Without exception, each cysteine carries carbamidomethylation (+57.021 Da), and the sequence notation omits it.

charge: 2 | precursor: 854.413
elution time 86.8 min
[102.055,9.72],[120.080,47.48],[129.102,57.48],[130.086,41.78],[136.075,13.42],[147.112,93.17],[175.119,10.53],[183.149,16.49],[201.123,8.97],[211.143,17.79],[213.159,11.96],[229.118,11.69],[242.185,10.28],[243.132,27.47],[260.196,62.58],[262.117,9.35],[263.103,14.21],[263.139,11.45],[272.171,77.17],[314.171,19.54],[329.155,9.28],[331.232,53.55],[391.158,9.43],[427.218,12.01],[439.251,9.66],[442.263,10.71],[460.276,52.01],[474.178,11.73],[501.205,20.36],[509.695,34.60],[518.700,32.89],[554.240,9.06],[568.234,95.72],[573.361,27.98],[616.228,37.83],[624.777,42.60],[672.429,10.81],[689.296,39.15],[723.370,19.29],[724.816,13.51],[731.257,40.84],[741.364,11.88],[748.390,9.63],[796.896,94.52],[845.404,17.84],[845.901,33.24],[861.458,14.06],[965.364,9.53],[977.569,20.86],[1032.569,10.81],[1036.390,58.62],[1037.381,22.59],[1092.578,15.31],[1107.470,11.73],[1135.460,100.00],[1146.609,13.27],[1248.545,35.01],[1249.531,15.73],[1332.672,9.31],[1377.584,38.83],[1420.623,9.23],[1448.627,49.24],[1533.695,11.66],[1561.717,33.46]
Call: DGRGDDDFSAVIEALK
Assignment confidence: very strong
Modified residues: none; Molecular formula: C72H114N20O28; Backbone bonds with an ion: 12 of 15; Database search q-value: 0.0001; From protein: 6-phosphogluconate dehydrogenase NADP-binding domain-containing protein (AXG93_2338s1100, A0A176VJ23); Taxon: Marchantia polymorpha; Observed mass: 1706.811 Da; Order not shown by the fragments: G2-R3, G4-D5, F8-S9
Assignments: 147.112 -> y1; 260.196 -> y2; 331.232 -> y3; 460.276 -> y4; 573.361 -> y5; 672.429 -> y6; 977.569 -> y9; 1092.578 -> y10; 796.896 -> y15^2; 329.155 -> b3; 501.205 -> b5; 616.228 -> b6; 731.257 -> b7; 965.364 -> b9; 1036.390 -> b10; 518.700 -> b10^2; 1135.460 -> b11; 568.234 -> b11^2; 1248.545 -> b12; 624.777 -> b12^2; 1377.584 -> b13; 689.296 -> b13^2; 1448.627 -> b14; 724.816 -> b14^2; 1561.717 -> b15; 129.102 -> y1-H2O; 130.086 -> y1-NH3; 242.185 -> y2-H2O; 442.263 -> y4-H2O; 474.178 -> b9-H2O^2; 509.695 -> b10-H2O^2; 1107.470 -> a11; 1420.623 -> a14; 845.404 -> parent-H2O^2; 845.901 -> parent-NH3^2; 213.159 -> internal-VI; 243.132 -> internal-IE; 263.103 -> internal-DF; 314.171 -> internal-IEA; 102.055 -> imm E; 120.080 -> imm F

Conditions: Material from Marchantia polymorpha was analysed. The sample: run type: fraction series; material: thallus with rhizoids; pooled conditions: Tak-1, Tak-2, Mpfer-1, Mpmri-1; extract: strong cation exchange fractionation; fraction: SCX fraction 6. The digestion used trypsin. Spectra from Q Exactive Plus, fragmentation method HCD.